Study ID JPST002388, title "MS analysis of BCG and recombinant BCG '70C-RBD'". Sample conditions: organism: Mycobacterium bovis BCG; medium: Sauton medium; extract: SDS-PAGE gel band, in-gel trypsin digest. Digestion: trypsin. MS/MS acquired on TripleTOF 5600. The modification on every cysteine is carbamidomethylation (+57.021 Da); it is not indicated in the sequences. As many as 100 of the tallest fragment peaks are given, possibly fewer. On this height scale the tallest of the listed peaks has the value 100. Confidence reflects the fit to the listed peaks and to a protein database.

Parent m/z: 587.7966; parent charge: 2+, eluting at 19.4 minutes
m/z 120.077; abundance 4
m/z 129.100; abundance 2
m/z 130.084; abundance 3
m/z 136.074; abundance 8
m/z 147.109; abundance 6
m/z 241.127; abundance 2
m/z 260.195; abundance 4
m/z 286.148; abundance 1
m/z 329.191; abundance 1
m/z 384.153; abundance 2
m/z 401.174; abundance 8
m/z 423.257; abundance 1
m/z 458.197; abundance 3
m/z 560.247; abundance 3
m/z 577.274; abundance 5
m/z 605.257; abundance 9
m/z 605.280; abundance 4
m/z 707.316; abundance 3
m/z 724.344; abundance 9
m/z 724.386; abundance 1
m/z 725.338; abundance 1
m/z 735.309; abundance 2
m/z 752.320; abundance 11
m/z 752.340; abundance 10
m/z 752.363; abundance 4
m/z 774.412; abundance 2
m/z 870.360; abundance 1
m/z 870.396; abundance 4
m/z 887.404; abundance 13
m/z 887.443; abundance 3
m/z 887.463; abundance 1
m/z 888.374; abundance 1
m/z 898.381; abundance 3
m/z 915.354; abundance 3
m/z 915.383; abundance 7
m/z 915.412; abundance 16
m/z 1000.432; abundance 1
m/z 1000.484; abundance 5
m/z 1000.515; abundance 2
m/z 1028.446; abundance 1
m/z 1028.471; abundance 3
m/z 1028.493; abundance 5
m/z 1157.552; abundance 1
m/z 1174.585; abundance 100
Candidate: REDGFFYIK (high)
Modifications: none
Molecular formula: C56H79N13O15
Monoisotopic mass: 1173.5819 Da
Precursor error: -2.7 ppm
Explained intensity: 73%
Peak labels: 147.109 [y1]; 260.195 [y2]; 423.257 [y3]; 774.412 [y6]; 286.148 [b2]; 401.174 [b3]; 458.197 [b4]; 605.257 [b5]; 752.340 [b6]; 915.383 [b7]; 1028.471 [b8]; 129.100 [y1-H2O]; 130.084 [y1-NH3]; 1000.484 [y8-H2O]; 384.153 [b3-NH3]; 735.309 [b6-NH3]; 577.274 [a5]; 724.344 [a6]; 887.404 [a7]; 1174.585 [parent]; 136.074 [imm. Y]; 725.338 [a6 iso1]